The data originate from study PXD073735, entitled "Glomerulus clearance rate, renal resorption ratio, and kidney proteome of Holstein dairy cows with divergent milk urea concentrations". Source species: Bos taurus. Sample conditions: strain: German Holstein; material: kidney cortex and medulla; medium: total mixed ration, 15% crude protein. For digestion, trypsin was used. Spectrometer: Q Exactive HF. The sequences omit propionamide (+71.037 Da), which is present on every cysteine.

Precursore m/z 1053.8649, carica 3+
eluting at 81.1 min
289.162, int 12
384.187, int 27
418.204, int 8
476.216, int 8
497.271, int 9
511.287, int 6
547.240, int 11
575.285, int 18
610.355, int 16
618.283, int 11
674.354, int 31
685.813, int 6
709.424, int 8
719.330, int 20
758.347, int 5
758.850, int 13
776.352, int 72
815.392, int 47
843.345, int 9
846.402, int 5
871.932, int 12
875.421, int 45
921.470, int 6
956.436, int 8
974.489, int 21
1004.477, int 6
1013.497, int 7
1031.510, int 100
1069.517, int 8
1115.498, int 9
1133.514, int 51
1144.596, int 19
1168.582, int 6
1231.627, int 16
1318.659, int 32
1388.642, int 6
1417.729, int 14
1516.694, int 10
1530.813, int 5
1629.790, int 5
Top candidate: SGLAM(+15.99)VVN(+0.98)GSAEPSAQLLVSSIGVVGTAEENR
Estimated probability: 95%
PTMs: oxidation on M5 and deamidation on N8
Monoisotopic mass: 3158.5765 Da
Mass error: -1.2 ppm
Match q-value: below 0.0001
Neutral mass: 3158.573 Da
Order taken from the database: S1-M5, N8-G9, S10-A11, P13-A15, A28-E29, N31-R32
Annotated peaks:
289.16,y2+
418.20,y3+
618.28,y5+
719.33,y6+
776.35,y7+
875.42,y8+
974.49,y9+
1031.51,y10+
1144.60,y11+
1231.63,y12+
1318.66,y13+
1417.73,y14+
1530.81,y15+
476.22,b5+
575.29,b6+
674.35,b7+
846.40,b9+
1004.48,b11+
1133.51,b12+
1388.64,b15+
1516.69,b16+
1629.79,b17+
758.35,y7-H2O+
1013.50,y10-H2O+
511.29,b6-CH4SO+
610.36,b7-CH4SO+
1069.52,b12-CH4SO+
1115.50,b12-H2O+
384.19,int(PSAQ)
497.27,int(PSAQL)